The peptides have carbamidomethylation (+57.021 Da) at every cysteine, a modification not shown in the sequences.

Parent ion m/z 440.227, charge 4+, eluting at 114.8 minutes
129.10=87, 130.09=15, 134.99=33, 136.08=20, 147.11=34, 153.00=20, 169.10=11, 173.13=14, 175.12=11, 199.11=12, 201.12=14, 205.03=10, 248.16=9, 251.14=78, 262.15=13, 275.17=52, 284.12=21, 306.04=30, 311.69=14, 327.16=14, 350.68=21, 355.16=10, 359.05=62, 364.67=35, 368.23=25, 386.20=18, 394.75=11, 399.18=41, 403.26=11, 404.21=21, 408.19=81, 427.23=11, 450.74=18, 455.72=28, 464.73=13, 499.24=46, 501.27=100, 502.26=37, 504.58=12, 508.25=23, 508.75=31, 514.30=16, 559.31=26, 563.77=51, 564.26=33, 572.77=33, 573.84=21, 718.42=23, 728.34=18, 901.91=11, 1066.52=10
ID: ARDTFHSISELPEGAK
Probability: 99%
Lower-ranked matches: none
Modifications: none
Elemental formula: C76H120N22O26
Theoretical neutral mass: 1756.8744 Da
Share of listed intensity explained: 61%
Order not shown by the fragments: A1-H6, G14-A15
Annotation: y1 (147.11), y3 (275.17), y4 (404.21), y5 (501.27), y5²⁺ (251.14), b6 (728.34), b6²⁺ (364.67), b7²⁺ (408.19), b8²⁺ (464.73), b9²⁺ (508.25), b10²⁺ (572.77), y1-H2O (129.10), y1-NH3 (130.09), y2-NH3 (201.12), y4-H2O (386.20), b7-H2O²⁺ (399.18), b8-H2O²⁺ (455.72), b9-H2O²⁺ (499.24), b10-H2O²⁺ (563.77), b10-NH3²⁺ (564.26), PEG internal (284.12), PEGA internal (355.16)

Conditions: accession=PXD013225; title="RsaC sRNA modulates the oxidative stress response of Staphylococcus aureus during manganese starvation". Sample organism: Staphylococcus aureus. Cytoplasmic protein extracts from cells grown 6 h, trypsin digestion, label-free spectral count nanoLC-MS/MS (TripleTOF 5600 or Q Exactive), in triplicate. Protein cleavage by trypsin.